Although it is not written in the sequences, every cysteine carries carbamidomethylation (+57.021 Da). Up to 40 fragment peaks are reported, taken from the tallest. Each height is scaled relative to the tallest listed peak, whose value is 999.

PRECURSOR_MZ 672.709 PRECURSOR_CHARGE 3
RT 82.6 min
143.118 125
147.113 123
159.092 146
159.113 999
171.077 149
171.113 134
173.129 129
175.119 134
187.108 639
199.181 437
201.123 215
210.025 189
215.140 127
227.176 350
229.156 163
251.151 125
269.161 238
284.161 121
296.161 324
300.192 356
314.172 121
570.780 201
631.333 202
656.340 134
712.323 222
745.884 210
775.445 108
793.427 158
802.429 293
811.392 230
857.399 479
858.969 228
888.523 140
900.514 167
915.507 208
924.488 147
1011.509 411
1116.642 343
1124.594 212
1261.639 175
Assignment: SVLLITQHLSLVEQADHI [99%]
Modifications: none; Molecular formula: C90H150N24O28; Explained intensity: 66%; Cleavages seen: 11 of 17; From protein: Antigen peptide transporter 1 (TAP1, Q03518); Position in protein: 695-712; Neutral mass: 2015.105 Da; Order taken from the database: S1-V2, T6-Q7, E13-D16, H17-I18
Annotation:
159.113  a2
173.129  int(LS-CO)
187.108  b2
199.181  int(LL-CO)
201.123  int(LS)
215.140  int(IT)
227.176  int(LL)
251.151  y2-H2O
269.161  y2
300.192  b3
631.333  y11++
712.323  y6
745.884  y13++
793.427  y14-H2O++
802.429  y14++
811.392  y7
858.969  y15++
915.507  y16++
924.488  y8
1011.509  y9
1124.594  y10
1261.639  y11

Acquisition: Organism(s): Homo sapiens. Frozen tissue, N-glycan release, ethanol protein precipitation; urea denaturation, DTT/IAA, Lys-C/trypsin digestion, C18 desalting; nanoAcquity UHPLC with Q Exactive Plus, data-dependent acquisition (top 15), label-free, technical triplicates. Sample conditions: material: lung tissue; clinical group: lung adenocarcinoma tumor; method: nanoLC-MS/MS, Q Exactive Plus, data-dependent, label-free. Fragmentation = HCD.